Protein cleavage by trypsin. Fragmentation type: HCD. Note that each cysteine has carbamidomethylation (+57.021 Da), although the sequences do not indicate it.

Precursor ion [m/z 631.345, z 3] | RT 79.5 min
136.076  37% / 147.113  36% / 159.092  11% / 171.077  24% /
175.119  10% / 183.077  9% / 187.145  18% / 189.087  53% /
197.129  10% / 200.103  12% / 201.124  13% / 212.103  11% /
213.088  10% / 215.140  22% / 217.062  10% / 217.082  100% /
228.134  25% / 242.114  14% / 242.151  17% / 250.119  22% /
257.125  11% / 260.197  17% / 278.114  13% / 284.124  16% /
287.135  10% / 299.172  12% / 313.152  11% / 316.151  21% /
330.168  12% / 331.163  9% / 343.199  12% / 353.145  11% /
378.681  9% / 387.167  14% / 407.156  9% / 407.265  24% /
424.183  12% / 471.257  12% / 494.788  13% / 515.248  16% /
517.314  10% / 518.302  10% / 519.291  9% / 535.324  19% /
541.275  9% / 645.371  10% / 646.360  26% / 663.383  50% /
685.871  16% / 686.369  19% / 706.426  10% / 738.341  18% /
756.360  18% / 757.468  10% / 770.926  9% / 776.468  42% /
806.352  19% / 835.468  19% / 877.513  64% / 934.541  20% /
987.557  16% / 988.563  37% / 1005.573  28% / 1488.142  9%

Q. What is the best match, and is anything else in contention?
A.
1. SEVQASTALQTIQQFLK (prob. 0.99)

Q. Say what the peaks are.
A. 217.082: b2; 877.513: y7; 189.087: a2; 663.383: y5; 776.468: y6; 147.113: y1; 1005.573: y8; 646.360: y5-NH3; 228.134: VQ internal; 407.265: y3; 215.140: TI internal; 316.151: b3; 535.324: y4; 756.360: b8-H2O; 187.145: TI-CO internal; 242.151: LQ internal; 260.197: y2; 987.557: y8-H2O; 515.248: b5; 343.199: LQT internal; 299.172: VQA internal; 200.103: QA internal; 471.257: QTIQ internal; 257.125: QQ internal; 287.135: QAS internal; 518.302: y4-NH3; 197.129: TI-H2O internal; 517.314: y4-H2O; 331.163: ASTA internal

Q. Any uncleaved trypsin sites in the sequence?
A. Missed cleavages: none.

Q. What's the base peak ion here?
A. The ion at m/z 217.082 is b2, corresponding to the first 2 residues (SE), charge 1+.

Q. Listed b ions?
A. b2, b3 and b5.